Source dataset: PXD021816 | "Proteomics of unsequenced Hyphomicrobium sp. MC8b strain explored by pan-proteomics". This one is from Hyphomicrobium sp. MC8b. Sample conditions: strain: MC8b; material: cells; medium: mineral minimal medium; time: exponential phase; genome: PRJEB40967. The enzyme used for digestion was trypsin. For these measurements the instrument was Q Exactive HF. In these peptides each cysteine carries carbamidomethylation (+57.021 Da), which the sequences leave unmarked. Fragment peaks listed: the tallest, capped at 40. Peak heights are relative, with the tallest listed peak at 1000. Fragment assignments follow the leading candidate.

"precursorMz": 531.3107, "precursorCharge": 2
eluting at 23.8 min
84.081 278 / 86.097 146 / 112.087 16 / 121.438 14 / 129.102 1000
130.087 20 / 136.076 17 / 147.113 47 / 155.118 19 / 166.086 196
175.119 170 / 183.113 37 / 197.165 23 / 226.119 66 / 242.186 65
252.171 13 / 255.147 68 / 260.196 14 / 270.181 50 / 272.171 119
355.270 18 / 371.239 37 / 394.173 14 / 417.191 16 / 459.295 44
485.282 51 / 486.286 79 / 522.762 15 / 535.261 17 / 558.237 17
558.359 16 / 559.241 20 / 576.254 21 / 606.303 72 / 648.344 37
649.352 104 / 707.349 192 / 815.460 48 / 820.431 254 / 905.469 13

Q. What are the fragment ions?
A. 175.12 y1; 535.26 y4; 606.30 y5; 707.35 y6; 820.43 y7; 242.19 b2; 355.27 b3; 417.19 y3-NH3; 84.08 imm K-NH3; 86.10 imm L/I; 112.09 imm R-NH3

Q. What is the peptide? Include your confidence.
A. IKLTATCVR
Estimated confidence: firm, 98%

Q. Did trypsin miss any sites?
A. n = 1; after K2.

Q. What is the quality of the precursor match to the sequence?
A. Taking 531.3104 as the calculated m/z, the error equals +0.5 ppm.